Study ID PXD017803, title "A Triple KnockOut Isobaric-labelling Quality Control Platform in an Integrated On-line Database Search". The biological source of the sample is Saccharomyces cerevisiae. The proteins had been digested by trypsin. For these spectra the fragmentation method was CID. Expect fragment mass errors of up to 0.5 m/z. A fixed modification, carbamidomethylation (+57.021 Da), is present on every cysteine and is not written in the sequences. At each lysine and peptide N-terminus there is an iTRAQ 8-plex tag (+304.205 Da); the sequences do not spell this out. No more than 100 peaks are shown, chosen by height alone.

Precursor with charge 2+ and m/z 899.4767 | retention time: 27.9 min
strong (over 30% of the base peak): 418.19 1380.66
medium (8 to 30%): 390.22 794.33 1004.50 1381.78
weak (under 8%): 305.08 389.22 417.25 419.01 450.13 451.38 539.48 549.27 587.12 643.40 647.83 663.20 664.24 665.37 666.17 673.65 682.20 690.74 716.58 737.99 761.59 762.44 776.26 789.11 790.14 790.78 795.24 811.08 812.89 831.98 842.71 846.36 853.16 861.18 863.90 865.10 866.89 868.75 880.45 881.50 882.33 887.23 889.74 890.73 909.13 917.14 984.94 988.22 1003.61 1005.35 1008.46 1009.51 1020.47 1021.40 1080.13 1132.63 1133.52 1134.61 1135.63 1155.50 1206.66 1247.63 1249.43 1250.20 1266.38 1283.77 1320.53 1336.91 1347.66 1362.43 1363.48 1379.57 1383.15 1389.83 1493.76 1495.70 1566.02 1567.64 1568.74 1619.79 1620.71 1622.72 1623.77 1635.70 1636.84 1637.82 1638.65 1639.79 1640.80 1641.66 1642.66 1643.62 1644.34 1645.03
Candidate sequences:
1. LPQFVDENTFQR (confidence 99%)
Modifications: only the fixed ones
Calculated mass: 1796.9364 Da
Intensity explained: 61%
Bond coverage: 6 of 11
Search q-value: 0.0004
Protein: 26S proteasome regulatory subunit RPN1 (RPN1, P38764)
Species: Saccharomyces cerevisiae
Residues whose order the peaks leave open: P2-Q3, V5-D6, N8-Q11
Peak labels: y11 (1380.66), b1 (418.19), y6 (794.33), b6 (1004.50), y11 iso1 (1381.78), a1 (390.22), y5 (665.37), b7 (1133.52), y9 (1155.50), y8 (1008.46), b3 (643.40), y6-H2O (776.26), b11 (1623.77), b7 iso1 (1134.61), y6 iso1 (795.24), b6 iso1 (1005.35), y5 iso1 (666.17), y8 iso1 (1009.51), b1 iso1 (419.01)